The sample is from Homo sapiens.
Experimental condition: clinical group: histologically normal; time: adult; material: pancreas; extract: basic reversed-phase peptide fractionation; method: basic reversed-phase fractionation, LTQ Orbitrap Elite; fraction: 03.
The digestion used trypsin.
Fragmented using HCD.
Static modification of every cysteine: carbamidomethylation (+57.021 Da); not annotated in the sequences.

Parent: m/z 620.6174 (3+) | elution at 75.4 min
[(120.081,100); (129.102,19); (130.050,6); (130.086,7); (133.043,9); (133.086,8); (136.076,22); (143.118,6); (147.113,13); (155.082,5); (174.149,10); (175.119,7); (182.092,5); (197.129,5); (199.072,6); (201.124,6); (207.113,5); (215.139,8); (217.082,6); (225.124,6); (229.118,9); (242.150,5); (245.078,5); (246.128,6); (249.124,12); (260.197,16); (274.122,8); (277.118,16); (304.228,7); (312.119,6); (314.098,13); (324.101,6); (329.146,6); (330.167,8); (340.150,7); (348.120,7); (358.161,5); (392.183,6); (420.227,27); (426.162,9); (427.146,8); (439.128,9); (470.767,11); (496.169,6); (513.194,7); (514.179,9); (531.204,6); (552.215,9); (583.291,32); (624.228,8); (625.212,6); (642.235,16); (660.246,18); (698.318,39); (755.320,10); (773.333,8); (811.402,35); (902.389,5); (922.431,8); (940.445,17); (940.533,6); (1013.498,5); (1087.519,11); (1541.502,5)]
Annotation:
147.11  y1 +K
260.20  y2 +L
420.23  y3 +C
583.29  y4 +Y
698.32  y5 +D
811.40  y6 +L
940.45  y7 +E
1087.52  y8 +F
329.15  b3 +QAE
531.20  b5 +DS
660.25  b6 +E
773.33  b7 +L
129.10  y1-H2O
130.09  y1-NH3
922.43  y7-H2O
182.09  b2-H2O
312.12  b3-NH3
426.16  b4-H2O
427.15  b4-NH3
513.19  b5-H2O
514.18  b5-NH3
642.24  b6-H2O
755.32  b7-H2O
902.39  b8-H2O
199.07  internal SE-H2O
201.12  internal LD-CO
217.08  internal SE
229.12  internal LD
245.08  internal ED
246.13  internal CL-CO
249.12  internal FE-CO
274.12  internal CL
277.12  internal FE
324.10  internal YC
330.17  internal SEL
340.15  internal ELD-H2O
358.16  internal ELD
392.18  internal LDY
439.13  internal DYC
552.22  internal LDYC
120.08  imm F
133.04  imm C(cam)
136.08  imm Y
Candidates:
1. QAEDSELFELDYCLK 0.99
Modifications: only the fixed ones
Error: +0.5 ppm
Intensity explained: 80%
Taxon: Homo sapiens
Observed mass: 1858.830 Da
Stretches of unproven order: Q1-E3, D4-S5